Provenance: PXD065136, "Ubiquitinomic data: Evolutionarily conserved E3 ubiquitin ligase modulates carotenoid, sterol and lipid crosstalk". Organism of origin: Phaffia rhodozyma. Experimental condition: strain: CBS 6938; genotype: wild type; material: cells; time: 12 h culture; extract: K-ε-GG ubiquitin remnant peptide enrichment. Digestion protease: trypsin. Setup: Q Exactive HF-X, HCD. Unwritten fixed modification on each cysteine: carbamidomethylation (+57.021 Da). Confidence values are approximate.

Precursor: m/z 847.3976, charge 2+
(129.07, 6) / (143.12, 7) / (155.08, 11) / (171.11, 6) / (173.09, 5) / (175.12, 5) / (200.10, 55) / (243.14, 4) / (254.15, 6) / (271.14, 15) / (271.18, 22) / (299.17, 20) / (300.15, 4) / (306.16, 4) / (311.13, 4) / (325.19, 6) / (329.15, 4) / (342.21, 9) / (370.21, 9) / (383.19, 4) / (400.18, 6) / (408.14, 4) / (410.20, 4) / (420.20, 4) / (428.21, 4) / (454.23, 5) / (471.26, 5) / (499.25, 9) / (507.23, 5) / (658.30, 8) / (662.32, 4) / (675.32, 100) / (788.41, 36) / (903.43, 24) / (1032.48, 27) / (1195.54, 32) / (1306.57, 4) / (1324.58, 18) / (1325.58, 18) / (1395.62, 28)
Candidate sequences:
1. GAAVAEYEDIPASNMR [high, 99%]
Modifications: none | Precursor mass error: +1.7 ppm | Stretches of unproven order: G1-A2, P11-A12
Peak identities: 675.32 (y6) | 200.10 (b3) | 788.41 (y7) | 1195.54 (y10) | 1395.62 (y12) | 1032.48 (y9) | 903.43 (y8) | 271.18 (a4) | 299.17 (b4) | 1325.58 (y11 13C) | 1324.58 (y11) | 370.21 (b5) | 342.21 (a5) | 499.25 (b6) | 658.30 (y6-NH3) | 143.12 (internal AV-CO) | 129.07 (b2) | 171.11 (internal AV) | 471.26 (a6) | 507.23 (y4) | 175.12 (y1) | 1306.57 (y11-H2O) | 662.32 (b7) | 306.16 (y2) | 300.15 (internal VAE) | 408.14 (internal YED) | 420.20 (y3)